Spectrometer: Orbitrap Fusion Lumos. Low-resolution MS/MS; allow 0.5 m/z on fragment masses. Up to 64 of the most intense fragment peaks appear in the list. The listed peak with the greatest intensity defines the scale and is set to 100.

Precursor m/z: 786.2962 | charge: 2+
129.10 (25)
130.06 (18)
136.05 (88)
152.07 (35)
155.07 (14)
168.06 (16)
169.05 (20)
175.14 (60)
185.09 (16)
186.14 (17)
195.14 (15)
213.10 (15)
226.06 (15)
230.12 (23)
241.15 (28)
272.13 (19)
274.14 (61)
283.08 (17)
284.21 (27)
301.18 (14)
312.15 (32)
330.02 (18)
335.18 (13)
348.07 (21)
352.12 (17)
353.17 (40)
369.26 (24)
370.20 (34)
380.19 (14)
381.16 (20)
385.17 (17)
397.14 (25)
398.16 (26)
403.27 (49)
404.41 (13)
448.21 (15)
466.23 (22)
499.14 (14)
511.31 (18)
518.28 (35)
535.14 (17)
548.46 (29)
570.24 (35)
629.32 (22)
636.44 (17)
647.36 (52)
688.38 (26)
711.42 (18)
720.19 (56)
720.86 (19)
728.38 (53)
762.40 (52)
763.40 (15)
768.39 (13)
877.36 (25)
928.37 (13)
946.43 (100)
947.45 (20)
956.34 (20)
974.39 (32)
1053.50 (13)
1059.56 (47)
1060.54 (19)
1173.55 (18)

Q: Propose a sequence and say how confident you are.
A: QGDNIS[Phospho]DDEDEVR
Confidence: confident

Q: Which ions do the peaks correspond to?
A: 168.06 = b2-18 | 169.05 = b2-17 | 175.14 = y1 | 186.14 = b2 | 274.14 = y2 | 283.08 = b3-18 | 301.18 = b3 | 397.14 = b4-18 | 398.16 = b4-17 | 403.27 = y3 | 404.41 = y3 13C | 511.31 = b5-17 | 518.28 = y4 | 629.32 = y5-18 | 636.44 = y10^2+ | 647.36 = y5 | 762.40 = y6 | 763.40 = y6 13C | 877.36 = y7 | 946.43 = y8-98 | 947.45 = y8-98 13C | 956.34 = b9-98 | 1059.56 = y9-98 | 1060.54 = y9-98 13C | 1173.55 = y10-98

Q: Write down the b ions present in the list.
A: b2 and b3.